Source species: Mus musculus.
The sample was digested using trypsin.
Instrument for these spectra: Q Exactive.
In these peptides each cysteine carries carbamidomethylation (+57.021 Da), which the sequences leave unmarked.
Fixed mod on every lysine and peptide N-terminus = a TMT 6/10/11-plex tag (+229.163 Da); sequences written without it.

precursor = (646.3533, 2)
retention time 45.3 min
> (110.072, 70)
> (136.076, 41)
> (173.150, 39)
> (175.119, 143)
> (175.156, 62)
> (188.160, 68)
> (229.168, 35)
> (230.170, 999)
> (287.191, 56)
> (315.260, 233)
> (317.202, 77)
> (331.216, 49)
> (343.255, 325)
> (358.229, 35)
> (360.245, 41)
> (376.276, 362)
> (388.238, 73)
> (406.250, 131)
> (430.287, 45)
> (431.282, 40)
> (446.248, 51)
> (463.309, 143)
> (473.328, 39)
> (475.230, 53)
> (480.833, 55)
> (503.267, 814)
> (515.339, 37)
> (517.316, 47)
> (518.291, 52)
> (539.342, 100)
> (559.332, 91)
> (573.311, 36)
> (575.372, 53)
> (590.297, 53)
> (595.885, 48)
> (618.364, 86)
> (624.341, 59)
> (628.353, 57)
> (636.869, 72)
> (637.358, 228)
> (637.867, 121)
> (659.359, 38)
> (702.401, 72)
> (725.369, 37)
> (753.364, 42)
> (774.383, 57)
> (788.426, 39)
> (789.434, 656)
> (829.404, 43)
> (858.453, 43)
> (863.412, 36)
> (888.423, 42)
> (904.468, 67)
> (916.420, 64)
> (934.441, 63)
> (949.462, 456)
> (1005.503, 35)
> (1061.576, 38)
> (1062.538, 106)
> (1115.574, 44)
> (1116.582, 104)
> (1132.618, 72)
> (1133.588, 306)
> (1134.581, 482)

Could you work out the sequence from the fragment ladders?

The precursor, m/z 646.3533 with charge state 2+, has neutral mass 1290.692 Da.

y series (read from the C-terminus; start 19.018, water plus a proton):
y1 376.276: +357.258 = K(+229.16)
y2 539.342: +163.066 = Y
y3 702.401: +163.059 = Y
y4 789.434: +87.033 = S
y5 904.468: +115.034 = perhaps D
y6 1005.503: +101.035 = T
Last y ion to MH+: 286.20 = G with the terminal +229.16

The b ions, taken from the N-terminus, build up from a proton (1.007):
b1 287.191: +286.184 = G with the terminal +229.16
b2 388.238: +101.047 = T
b3 503.267: +115.029 = perhaps D
b4 590.297: +87.030 = S
b5 753.364: +163.067 = Y
b6 916.420: +163.056 = Y
Subtract the last b ion from the whole peptide (MH+, less water): 357.27 = K(+229.16)

The steps fix GT[115.029]SYYK, where a mass stands for residues that they leave open.

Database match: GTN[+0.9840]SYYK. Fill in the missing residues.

Gap 115.029 -> N[+0.9840] (115.027)
Peptide mass: 1290.686 Da (calculated).

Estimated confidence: very high
Fragment annotation:
m/z 230.17: cleaved tag
m/z 503.27: b3
m/z 789.43: y4
m/z 376.28: y1
m/z 539.34: y2
m/z 388.24: b2
m/z 702.40: y3
m/z 904.47: y5
m/z 916.42: b6
m/z 287.19: b1
m/z 590.30: b4
m/z 753.36: b5
m/z 888.42: a6
m/z 136.08: imm(Y)
m/z 360.25: a2
m/z 725.37: a5
m/z 1005.50: y6